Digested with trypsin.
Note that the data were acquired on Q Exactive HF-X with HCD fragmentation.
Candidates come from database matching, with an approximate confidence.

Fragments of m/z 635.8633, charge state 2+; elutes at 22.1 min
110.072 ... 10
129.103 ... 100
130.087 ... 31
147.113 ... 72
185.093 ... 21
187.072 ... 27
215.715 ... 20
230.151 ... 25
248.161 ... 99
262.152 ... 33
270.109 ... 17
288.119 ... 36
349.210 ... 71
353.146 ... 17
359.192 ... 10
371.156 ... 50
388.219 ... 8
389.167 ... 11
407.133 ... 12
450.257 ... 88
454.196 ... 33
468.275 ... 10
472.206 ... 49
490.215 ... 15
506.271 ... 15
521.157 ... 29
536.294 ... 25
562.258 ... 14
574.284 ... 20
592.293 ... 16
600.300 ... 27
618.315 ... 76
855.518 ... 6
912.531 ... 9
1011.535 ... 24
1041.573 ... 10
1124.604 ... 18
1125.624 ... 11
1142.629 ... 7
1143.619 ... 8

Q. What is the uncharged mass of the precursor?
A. 1269.712 Da; that is (m/z − 1.00728) times 2.

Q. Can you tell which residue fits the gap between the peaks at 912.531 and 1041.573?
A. The step is 129.042; glutamate (E) has residue mass 129.043 and matches it.

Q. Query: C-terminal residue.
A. K, that is, lysine.

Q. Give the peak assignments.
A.
mz,ion
147.113,y1
855.518,y8
912.531,y9
1041.573,y10
1142.629,y11
230.151,b2
359.192,b3
1011.535,b10
506.271,b10^2+
1124.604,b11
129.103,y1-H2O
130.087,y1-NH3

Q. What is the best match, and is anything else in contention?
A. KTEGPKPAAMIK, secure

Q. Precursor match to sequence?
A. The theoretical m/z is 635.8630, which gives an error of +0.4 ppm.

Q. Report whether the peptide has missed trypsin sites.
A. Missed sites: 1, after K1.